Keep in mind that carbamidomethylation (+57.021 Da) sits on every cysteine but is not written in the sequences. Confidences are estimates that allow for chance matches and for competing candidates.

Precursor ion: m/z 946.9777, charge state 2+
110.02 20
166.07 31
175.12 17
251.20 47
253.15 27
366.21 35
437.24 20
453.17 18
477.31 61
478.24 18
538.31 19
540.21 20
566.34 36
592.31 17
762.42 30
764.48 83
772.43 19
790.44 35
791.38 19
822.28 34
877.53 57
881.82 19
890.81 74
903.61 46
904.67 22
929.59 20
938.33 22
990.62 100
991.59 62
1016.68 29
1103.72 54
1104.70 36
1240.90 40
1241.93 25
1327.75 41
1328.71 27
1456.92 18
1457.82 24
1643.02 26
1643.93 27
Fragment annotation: 110.02: H immonium, 175.12: y1, 251.20: b2, 366.21: b3, 437.24: b4, 477.31: y4, 478.24: y4 13C, 538.31: a5, 566.34: b5, 592.31: y5, 762.42: a7, 764.48: y7, 772.43: b7-18, 790.44: b7, 791.38: b7 13C, 822.28: y15^2, 877.53: y8, 890.81: y16^2, 903.61: b8, 904.67: b8 13C, 938.33: precursor-18^2, 990.62: y9, 991.59: y9 13C, 1016.68: b9, 1103.72: y10, 1104.70: y10 13C, 1240.90: y11, 1241.93: y11 13C, 1327.75: y12, 1328.71: y12 13C, 1456.92: y13, 1643.02: y15, 1643.93: y15 13C
Candidate peptides:
1) IHDAESHILITADQSSR (prob. 0.99)
Monoisotopic mass: 1891.9388 Da; Bond coverage: 13 of 16; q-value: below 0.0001; Residues whose order the peaks leave open: T11-A12, Q14-S16

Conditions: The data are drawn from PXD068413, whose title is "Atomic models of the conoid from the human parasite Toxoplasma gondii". organism=Toxoplasma gondii. Protease used: trypsin. Which instrument? Orbitrap Eclipse. MS2 resolution: low (0.5 m/z tolerance).